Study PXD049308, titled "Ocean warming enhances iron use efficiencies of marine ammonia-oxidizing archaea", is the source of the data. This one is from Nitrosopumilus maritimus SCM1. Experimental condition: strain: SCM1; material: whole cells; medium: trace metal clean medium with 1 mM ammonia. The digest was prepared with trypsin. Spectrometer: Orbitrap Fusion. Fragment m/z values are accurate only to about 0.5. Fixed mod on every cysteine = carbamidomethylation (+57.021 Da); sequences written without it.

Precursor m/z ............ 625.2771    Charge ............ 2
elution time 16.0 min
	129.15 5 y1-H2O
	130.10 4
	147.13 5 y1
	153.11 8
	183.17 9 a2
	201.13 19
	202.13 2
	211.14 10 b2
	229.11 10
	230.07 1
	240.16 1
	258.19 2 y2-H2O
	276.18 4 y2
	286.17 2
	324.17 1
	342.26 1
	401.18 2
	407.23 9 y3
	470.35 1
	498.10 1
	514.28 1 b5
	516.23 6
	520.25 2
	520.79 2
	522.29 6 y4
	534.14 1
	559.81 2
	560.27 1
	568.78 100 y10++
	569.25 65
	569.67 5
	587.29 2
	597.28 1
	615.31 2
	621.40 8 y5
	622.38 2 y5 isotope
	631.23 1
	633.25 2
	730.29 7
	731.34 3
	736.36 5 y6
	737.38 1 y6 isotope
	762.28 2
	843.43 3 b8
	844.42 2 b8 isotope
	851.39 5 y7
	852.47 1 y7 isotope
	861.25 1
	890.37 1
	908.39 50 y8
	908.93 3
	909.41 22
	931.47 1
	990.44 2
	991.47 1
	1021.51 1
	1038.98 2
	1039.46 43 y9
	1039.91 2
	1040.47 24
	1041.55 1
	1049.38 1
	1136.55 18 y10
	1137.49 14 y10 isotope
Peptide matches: {"IPMGDDVDMEK": "99%"}
Formula: C51H84N12O20S2; Calculated mass: 1248.5366 Da; Error: +2.4 ppm; Explained intensity: 58%; Backbone bonds with an ion: 10 of 10; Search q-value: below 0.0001; Measured neutral mass: 1248.540 Da